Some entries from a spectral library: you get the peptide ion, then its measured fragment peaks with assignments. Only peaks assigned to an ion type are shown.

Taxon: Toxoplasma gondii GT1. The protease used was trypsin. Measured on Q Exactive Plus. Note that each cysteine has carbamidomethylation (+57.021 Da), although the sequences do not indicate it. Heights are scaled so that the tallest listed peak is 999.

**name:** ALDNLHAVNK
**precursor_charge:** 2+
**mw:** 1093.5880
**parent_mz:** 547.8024
"mass","rel. int.","annotation"
"157.1334","999","a2"
"86.0969","578","L/I immonium"
"129.1021","342","y1-H2O"
"185.1281","295","b2"
"568.3190","279","y5"
"910.4742","258","y8"
"84.0813","253","K-NH3 immonium"
"261.1551","226","y2"
"147.1124","210","y1"
"431.2608","176","y4"
"110.0715","161","H immonium"
"455.7402","141","y8++"
"130.0861","118","y1-NH3"
"735.3810","101","b7"
"300.1545","98","b3"
"512.2822","98","y9++"
"360.2227","89","y3"
"795.4456","85","y7"
"893.4488","81","y8-NH3"
"414.1969","76","b4"
"664.3381","75","b6"
"230.0763","71","internal DN"
"480.2158","71","internal DNLH"
"681.4068","68","y6"
"244.1287","63","y2-NH3"
"308.1704","62","internal HAV"
"398.2247","57","y7++"
"539.2866","47","p-NH3++"
"636.3447","43","a6"
"87.0557","42","N immonium"
"436.2273","42","internal NLHA"
"527.2813","40","b5"
"343.1606","38","internal LDN"
"229.1177","38","internal LD"
"422.2128","36","internal HAVN"
"499.2851","22","a5"
"322.1868","20","internal LHA"
"503.7707","20","y9-NH3++"
$$$$
Confidence in the match: 0.99

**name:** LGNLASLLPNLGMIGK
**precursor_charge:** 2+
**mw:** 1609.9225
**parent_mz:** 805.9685
"mass","rel. int.","annotation"
"829.4585","999","y8"
"285.1543","675","b3"
"1213.6987","397","y12"
"1142.6586","358","y11"
"942.5394","266","y9"
"187.1076","150","y2-NH3"
"505.2804","147","y5"
"626.3354","133","internal PNLGMI"
"204.1339","86","y2"
"618.3671","81","y6"
"356.1936","80","internal GNLA"
"765.4460","79","b8-NH3"
"325.1875","77","internal LPN"
"129.1015","71","y1-H2O"
"171.1120","69","b2"
$$$$
Confidence in the match: 0.99

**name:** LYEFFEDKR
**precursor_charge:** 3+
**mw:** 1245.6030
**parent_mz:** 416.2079
"mass","rel. int.","annotation"
"136.0754","999","Y immonium"
"303.2130","617","y2"
"120.0808","599","F immonium"
"694.3505","316","y5"
"249.1589","270","a2"
"175.1186","267","y1"
"265.1176","266","internal YE-CO"
"841.4173","253","y6"
"293.1125","229","internal YE"
"547.2814","224","y4"
"476.7278","218","y7-H2O++"
"249.1228","178","internal EF-CO"
"421.2122","157","y6++"
"347.6787","128","y5++"
"418.2412","112","y3"
"267.1489","95","internal FF-CO"
"102.0550","93","E immonium"
"277.1175","70","internal EF"
"970.4513","60","y7"
"158.0926","49","y1-NH3"
"143.5969","23","y2-NH3++"
"295.1448","22","internal FF"
"277.1544","22","b2"
"567.2675","22","y8++"
"286.1849","19","y2-NH3"
$$$$
Confidence in the match: 0.99